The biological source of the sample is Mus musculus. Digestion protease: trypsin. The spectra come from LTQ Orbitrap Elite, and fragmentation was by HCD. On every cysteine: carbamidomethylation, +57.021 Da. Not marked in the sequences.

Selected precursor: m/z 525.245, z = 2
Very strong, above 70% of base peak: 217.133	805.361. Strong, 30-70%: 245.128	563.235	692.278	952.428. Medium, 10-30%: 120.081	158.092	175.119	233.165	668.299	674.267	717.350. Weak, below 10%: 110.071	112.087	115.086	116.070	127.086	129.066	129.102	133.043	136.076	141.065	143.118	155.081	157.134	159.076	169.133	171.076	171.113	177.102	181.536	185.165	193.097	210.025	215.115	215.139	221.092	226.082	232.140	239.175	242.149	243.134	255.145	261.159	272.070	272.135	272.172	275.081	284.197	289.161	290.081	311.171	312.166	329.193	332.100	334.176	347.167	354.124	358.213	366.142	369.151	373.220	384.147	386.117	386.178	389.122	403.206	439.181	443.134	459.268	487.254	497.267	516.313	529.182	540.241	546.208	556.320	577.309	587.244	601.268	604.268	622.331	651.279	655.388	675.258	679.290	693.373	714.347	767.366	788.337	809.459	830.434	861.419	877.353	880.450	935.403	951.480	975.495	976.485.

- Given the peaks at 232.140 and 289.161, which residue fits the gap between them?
  The distance between the peaks is 57.021, which fits the residue mass of glycine (G), 57.021.

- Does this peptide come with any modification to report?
  No, there is none to report.

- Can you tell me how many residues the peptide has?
  Peptide length = 9 residues.

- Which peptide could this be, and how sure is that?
  PFIECNGGR
Certainty: very high, 99%

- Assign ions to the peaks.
  217.133 a2
805.361 y7
692.278 y6
952.428 y8
245.128 b2
563.235 y5
120.081 F immonium
175.119 y1
233.165 internal FI-CO
158.092 y1-NH3
674.267 y6-H2O
403.206 y4
232.140 y2
386.178 y4-NH3
289.161 y3
546.208 y5-NH3
358.213 b3
112.087 R-NH3 immonium
261.159 internal FI
272.135 y3-NH3
133.043 C(cam) immonium
788.337 y7-NH3
243.134 internal IE
215.139 internal IE-CO
935.403 y8-NH3
332.100 internal CNG
290.081 internal EC
275.081 internal CN
215.115 y2-NH3
272.070 internal EC-H2O
487.254 b4
389.122 internal CNGG

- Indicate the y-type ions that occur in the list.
  y1, y2, y3, y4, y5, y6, y7 and y8.

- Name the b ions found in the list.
  b2, b3 and b4.